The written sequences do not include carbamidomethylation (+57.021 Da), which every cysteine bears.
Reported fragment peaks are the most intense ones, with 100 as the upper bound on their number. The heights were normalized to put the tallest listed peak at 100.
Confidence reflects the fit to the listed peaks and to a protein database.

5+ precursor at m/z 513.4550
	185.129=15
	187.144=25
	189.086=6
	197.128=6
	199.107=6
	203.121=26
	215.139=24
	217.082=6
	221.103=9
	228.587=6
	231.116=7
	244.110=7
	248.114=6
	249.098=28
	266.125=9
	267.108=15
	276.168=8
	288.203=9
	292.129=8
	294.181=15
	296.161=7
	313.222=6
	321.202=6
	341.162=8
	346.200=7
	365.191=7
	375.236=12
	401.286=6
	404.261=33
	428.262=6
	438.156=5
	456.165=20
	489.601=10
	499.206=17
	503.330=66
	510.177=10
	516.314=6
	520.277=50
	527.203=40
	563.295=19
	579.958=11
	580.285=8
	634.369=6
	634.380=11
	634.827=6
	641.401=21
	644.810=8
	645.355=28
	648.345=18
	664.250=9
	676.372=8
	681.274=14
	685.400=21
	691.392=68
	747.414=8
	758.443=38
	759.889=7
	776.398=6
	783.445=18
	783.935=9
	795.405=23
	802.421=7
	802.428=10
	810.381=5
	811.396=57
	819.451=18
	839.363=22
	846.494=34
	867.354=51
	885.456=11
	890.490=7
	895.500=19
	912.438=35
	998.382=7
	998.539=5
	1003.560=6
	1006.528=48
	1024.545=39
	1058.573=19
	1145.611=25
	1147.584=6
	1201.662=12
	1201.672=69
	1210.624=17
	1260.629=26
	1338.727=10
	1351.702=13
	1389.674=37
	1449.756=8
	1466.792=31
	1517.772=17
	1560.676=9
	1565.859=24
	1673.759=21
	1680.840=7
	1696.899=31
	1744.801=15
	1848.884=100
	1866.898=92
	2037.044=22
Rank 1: CGTHAPGWMVGAHPTLAQGMVTRK
P(correct): 99%
Lower-ranked matches: none in contention
Modifications: only the fixed ones
Molecular formula: C110H175N35O30S3
Intensity explained: 34%
Bond coverage: 15 of 23
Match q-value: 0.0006
Order not shown by the fragments: C1-H4, P6-G7, G11-A12, P14-T15, T22-K24
Identified fragments: y11 = 1201.672, y6 = 691.392, y4 = 503.330, b8 = 867.354, b5 = 527.203, y3 = 404.261, y14 = 1466.792, y16 = 1696.899, y15 = 1565.859, a8 = 839.363, y19 = 2037.044, b16 = 1673.759, b4 = 456.165, y7 = 819.451, a5 = 499.206, b17 = 1744.801, b7 = 681.274, y14³⁺ = 489.601, y12 = 1338.727, b15 = 1560.676, int GAH = 266.125, int PGW = 341.162, y14-NH3 = 1449.756, int VGAH = 365.191, y6²⁺ = 346.200, y8 = 890.490, y7-NH3 = 802.421, y5 = 634.369, b4²⁺ = 228.587, b4-H2O = 438.156

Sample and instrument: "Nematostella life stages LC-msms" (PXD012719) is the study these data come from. Sample species: Nematostella vectensis. Protein cleavage by trypsin. Mass spectrometer used: Q Exactive. Fragment peaks have been charge-reduced to 1+ wherever their charge could be determined.